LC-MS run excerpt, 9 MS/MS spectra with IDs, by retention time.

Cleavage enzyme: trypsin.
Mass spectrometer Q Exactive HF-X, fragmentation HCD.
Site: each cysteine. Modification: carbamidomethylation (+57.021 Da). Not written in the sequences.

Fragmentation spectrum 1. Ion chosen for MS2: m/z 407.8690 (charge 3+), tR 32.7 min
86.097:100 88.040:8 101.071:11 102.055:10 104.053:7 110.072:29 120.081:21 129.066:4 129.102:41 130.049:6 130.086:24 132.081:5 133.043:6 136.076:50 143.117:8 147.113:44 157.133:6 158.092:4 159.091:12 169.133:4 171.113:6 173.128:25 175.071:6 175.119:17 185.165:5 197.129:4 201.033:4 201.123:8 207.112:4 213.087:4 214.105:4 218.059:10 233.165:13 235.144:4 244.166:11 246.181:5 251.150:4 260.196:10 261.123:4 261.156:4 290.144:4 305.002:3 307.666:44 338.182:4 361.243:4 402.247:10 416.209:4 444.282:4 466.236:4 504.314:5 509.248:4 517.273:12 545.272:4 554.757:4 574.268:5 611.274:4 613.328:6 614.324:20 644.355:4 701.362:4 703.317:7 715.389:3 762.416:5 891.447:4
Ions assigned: 147.11 is y1; 260.20 is y2; 361.24 is y3; 762.42 is y6; 891.45 is y7; 554.76 is y9++; 171.11 is b2; 129.10 is y1-H2O; 130.09 is y1-NH3; 143.12 is a2; 86.10 is imm(L/I); 102.06 is imm(E); 110.07 is imm(H); 133.04 is imm(C(cam)); 136.08 is imm(Y)
Match: IGCETYHTLK - 0.99

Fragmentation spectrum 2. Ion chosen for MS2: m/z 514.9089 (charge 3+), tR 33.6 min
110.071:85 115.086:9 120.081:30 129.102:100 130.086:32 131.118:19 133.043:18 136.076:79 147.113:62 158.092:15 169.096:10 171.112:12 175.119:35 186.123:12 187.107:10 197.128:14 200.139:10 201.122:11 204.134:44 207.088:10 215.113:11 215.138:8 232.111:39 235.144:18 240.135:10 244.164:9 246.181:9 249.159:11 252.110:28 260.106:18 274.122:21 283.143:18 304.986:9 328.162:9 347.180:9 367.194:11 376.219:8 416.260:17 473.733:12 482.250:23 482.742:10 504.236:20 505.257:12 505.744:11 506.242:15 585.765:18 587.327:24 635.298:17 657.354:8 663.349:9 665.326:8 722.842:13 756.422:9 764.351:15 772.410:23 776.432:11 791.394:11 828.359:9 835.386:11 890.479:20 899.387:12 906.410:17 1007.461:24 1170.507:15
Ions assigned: 147.11 is y1; 376.22 is y4; 906.41 is y9; 1007.46 is y10; 504.24 is y10++; 1170.51 is y11; 585.77 is y11++; 635.30 is y12++; 274.12 is b2; 129.10 is y1-H2O; 130.09 is y1-NH3; 133.04 is imm(C(cam)); 136.08 is imm(Y)
Match: ICVYTGDDKDAGTK - 0.85; or another sequence or form - 0.15

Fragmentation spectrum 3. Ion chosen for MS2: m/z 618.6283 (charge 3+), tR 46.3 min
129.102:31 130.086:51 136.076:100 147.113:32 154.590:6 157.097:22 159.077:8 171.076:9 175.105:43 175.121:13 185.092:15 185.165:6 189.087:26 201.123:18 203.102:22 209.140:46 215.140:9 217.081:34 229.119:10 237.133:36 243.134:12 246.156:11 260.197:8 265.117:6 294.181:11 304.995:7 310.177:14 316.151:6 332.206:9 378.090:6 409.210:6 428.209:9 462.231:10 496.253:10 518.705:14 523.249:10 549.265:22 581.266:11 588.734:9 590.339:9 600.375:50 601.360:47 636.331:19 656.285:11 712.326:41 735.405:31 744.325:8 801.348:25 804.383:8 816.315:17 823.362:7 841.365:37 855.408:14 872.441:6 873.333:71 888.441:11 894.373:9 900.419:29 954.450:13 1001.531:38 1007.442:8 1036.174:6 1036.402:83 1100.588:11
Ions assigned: 175.12 is y1; 246.16 is y2; 462.23 is y4; 549.27 is y5; 712.33 is y6; 841.37 is y7; 954.45 is y8; 237.13 is b2; 581.27 is b5; 744.33 is b6; 801.35 is b7; 900.42 is b8; 823.36 is y7-H2O; 209.14 is a2; 136.08 is imm(Y)
Match: VHDTQYGVIEYSSEAR - 0.99

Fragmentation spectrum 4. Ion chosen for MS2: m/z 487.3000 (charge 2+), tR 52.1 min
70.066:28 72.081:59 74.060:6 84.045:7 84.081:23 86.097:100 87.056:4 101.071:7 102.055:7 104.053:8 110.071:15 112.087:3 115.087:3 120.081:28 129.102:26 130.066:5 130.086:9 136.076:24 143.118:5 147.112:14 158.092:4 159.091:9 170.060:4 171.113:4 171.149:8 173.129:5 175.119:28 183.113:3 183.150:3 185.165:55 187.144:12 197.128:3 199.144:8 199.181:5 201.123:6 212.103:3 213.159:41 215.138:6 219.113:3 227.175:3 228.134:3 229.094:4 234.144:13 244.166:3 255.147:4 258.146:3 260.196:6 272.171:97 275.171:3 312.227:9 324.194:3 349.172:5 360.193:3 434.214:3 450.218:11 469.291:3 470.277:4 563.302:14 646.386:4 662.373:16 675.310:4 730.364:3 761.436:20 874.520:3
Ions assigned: 147.11 is y1; 234.14 is y2; 349.17 is y3; 450.22 is y4; 563.30 is y5; 662.37 is y6; 761.44 is y7; 874.52 is y8; 213.16 is b2; 312.23 is b3; 129.10 is y1-H2O; 130.09 is y1-NH3; 185.17 is a2; 171.15 is int VV-CO; 187.14 is int IT-CO; 197.13 is int IT-H2O; 199.14 is int VV; 215.14 is int IT; 72.08 is imm(V); 74.06 is imm(T); 84.08 is imm(K-NH3); 86.10 is imm(L/I)
Match: VLVVITDSK - 0.99

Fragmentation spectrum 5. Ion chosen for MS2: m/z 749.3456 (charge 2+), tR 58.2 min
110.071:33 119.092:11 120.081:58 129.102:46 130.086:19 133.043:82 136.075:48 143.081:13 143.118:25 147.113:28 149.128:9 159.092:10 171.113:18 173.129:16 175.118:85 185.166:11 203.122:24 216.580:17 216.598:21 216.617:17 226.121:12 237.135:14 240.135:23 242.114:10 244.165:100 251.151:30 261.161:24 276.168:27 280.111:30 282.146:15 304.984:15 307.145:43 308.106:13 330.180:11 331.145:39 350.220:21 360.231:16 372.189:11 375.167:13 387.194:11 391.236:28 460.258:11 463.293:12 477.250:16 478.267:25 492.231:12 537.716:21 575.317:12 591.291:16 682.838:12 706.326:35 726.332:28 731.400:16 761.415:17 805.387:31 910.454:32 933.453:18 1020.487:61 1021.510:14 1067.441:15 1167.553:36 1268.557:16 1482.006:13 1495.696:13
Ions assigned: 147.11 is y1; 307.15 is y2; 477.25 is y4; 591.29 is y5; 706.33 is y6; 805.39 is y7; 933.45 is y8; 1020.49 is y9; 1167.55 is y10; 171.11 is b2; 331.15 is b3; 129.10 is y1-H2O; 130.09 is y1-NH3; 143.12 is a2; 120.08 is imm(F); 133.04 is imm(C(cam))
Match: GLCFSQVDNGICK - 0.99

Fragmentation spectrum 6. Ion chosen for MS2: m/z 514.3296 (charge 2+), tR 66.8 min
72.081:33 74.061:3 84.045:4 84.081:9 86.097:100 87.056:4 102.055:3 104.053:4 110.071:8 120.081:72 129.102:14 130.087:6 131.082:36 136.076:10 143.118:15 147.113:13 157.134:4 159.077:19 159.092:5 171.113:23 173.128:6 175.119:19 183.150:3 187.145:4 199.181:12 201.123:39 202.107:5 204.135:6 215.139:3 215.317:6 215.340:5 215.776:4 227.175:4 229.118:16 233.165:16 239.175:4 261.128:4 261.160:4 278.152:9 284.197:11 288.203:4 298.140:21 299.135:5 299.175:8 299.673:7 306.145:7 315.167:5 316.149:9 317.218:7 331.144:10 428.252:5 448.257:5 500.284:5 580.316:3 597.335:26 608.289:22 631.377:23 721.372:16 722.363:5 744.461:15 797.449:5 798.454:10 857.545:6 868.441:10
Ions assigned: 147.11 is y1; 204.14 is y2; 317.22 is y3; 631.38 is y7; 744.46 is y8; 857.55 is y9; 171.11 is b2; 284.20 is b3; 129.10 is y1-H2O; 130.09 is y1-NH3; 143.12 is a2; 315.17 is int IGSG; 72.08 is imm(V); 84.08 is imm(K-NH3); 86.10 is imm(L/I)
Match: VAIIGSGLIGK - 0.99
Further peaks fit a co-eluting peptide: SAFLCGIMK, charge 2, m/z 513.76; its peaks: 159.08 is b2; 278.15 is y2; 306.15 is b3; 448.26 is y4; 608.29 is y5; 721.37 is y6; 868.44 is y7

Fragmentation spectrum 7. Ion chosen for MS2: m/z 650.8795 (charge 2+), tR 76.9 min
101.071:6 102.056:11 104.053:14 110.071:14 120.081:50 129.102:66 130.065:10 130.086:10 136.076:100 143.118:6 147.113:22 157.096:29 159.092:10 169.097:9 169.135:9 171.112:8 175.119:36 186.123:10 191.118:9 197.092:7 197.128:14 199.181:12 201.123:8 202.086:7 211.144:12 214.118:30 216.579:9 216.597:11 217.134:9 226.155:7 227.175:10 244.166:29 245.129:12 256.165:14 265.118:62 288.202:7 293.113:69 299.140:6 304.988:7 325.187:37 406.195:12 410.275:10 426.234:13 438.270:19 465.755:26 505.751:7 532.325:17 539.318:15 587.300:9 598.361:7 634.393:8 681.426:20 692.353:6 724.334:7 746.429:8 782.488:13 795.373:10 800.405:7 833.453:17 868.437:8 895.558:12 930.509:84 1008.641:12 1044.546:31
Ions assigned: 147.11 is y1; 244.17 is y2; 681.43 is y6; 895.56 is y8; 1008.64 is y9; 293.11 is b2; 406.20 is b3; 129.10 is y1-H2O; 130.09 is y1-NH3; 226.16 is y2-H2O; 265.12 is a2; 325.19 is int PNL; 426.23 is int LTPN; 438.27 is int PNLI; 102.06 is imm(E); 136.08 is imm(Y)
Match: YEILTPNLIPK - 0.99

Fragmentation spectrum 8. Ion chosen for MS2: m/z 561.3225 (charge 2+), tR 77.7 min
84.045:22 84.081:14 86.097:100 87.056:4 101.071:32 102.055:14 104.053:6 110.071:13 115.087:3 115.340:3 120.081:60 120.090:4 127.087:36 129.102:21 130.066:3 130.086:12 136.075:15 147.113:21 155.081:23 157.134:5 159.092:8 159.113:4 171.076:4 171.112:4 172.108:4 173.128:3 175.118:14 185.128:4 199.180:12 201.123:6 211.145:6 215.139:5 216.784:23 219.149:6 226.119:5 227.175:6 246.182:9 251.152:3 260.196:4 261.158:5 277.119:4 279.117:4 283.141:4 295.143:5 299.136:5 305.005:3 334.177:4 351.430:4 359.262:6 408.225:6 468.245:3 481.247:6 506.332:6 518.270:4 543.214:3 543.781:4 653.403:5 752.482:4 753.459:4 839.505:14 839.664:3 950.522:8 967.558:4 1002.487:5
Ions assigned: 147.11 is y1; 246.18 is y2; 359.26 is y3; 506.33 is y4; 653.40 is y5; 752.48 is y6; 839.51 is y7; 967.56 is y8; 155.08 is b2; 283.14 is b3; 129.10 is y1-H2O; 130.09 is y1-NH3; 950.52 is y8-NH3; 127.09 is a2; 226.12 is int PQ; 261.16 is int FL; 295.14 is int FF; 334.18 is int SVF; 408.23 is int FFL; 481.25 is int SVFF; 84.05 is imm(Q-NH3); 84.08 is imm(K-NH3); 86.10 is imm(L/I); 101.07 is imm(Q); 120.08 is imm(F)
Match: GPQSVFFLVK - 0.99

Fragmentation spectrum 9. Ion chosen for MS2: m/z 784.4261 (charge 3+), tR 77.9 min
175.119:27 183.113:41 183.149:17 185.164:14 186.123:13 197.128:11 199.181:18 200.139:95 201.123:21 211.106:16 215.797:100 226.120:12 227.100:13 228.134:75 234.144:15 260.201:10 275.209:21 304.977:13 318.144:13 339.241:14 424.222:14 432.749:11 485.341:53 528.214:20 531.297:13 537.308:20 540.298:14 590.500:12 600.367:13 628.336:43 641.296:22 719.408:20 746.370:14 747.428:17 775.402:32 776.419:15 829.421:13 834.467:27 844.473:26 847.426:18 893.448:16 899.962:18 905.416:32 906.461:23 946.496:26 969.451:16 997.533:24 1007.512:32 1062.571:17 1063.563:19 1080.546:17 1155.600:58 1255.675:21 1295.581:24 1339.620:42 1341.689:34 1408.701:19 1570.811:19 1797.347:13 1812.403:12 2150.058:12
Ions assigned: 275.21 is y2; 485.34 is y4; 600.37 is y5; 747.43 is y6; 834.47 is y7; 997.53 is y8; 1155.60 is y10; 1341.69 is y12; 1570.81 is y14; 1062.57 is y19++; 228.13 is b2; 211.11 is b2-NH3; 537.31 is b5-NH3; 200.14 is a2; 339.24 is int PIK
Match: QVLNVNLTQSVGTYSFDPIKK - 0.99